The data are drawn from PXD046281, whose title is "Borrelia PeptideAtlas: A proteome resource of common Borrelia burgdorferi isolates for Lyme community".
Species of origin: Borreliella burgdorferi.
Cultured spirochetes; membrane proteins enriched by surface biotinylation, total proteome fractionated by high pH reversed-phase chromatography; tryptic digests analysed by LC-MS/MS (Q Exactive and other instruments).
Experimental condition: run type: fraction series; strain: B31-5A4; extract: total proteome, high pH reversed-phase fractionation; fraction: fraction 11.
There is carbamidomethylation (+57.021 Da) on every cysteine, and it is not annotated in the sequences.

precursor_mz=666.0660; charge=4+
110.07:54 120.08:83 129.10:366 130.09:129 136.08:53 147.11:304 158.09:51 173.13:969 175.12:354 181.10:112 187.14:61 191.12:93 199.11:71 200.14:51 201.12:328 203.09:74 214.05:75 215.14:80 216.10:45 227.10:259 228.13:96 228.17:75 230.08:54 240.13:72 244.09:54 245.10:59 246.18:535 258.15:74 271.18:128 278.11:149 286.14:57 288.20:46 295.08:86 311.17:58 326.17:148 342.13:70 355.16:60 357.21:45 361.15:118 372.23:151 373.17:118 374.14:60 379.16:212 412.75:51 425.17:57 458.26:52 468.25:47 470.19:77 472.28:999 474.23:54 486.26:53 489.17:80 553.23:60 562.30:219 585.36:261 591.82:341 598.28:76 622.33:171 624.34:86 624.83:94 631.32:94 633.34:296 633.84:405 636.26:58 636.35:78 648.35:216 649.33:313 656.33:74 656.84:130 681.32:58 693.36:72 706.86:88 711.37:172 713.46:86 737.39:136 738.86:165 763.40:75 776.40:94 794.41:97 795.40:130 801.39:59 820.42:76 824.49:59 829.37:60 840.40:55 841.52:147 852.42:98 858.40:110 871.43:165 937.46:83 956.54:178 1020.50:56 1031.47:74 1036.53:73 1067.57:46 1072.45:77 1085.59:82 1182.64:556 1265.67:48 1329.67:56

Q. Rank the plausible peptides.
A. SLGDLNNDENLM[Oxidation]M[Oxidation]PEDQKLPEVK [0.99]

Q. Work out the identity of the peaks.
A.
mz,ion
147.11,y1 +K
246.18,y2 +V
472.28,y4 +PE
585.36,y5 +L
713.46,y6 +K
841.52,y7 +Q
956.54,y8 +D
1085.59,y9 +E
1182.64,y10 +P
591.82,y10^2
1329.67,y11 +M[Oxidation]
738.86,y12^2 +M[Oxidation]
795.40,y13^2 +L
852.42,y14^2 +N
201.12,b2 +SL
258.15,b3 +G
373.17,b4 +D
486.26,b5 +L
829.37,b8 +NND
1072.45,b10 +EN
129.10,y1-H2O
130.09,y1-NH3
228.17,y2-H2O
357.21,y3-H2O
824.49,y7-NH3
412.75,y7-NH3^2
1067.57,y9-H2O
1265.67,y11-CH4SO
656.33,y11-H2O^2
706.86,y12-CH4SO^2
763.40,y13-CH4SO^2
820.42,y14-CH4SO^2
240.13,b3-H2O
355.16,b4-H2O
468.25,b5-H2O
173.13,a2
458.26,a5
199.11,int(PE-CO)
200.14,int(LN-CO)
216.10,int(EN-CO)
227.10,int(PE)
228.13,int(LN)
230.08,int(ND)
244.09,int(EN)
245.10,int(M[Oxidation]P)
286.14,int(LGD)
295.08,int(M[Oxidation]M[Oxidation])
326.17,int(PEV)
342.13,int(PED)
374.14,int(M[Oxidation]PE)
470.19,int(PEDQ)
489.17,int(M[Oxidation]PED)
598.28,int(PEDQK)
711.37,int(PEDQKL)

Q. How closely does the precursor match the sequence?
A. Calc. m/z 666.0650, error +1.5 ppm.

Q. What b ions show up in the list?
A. b2, b3, b4, b5, b8 and b10.

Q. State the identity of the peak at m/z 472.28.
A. What appears at m/z 472.28 is y4, namely the last 4 residues (PEVK), charge 1+.

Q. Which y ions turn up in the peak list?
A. y1, y2, y4, y5, y6, y7, y8, y9, y10, y11, y12, y13 and y14.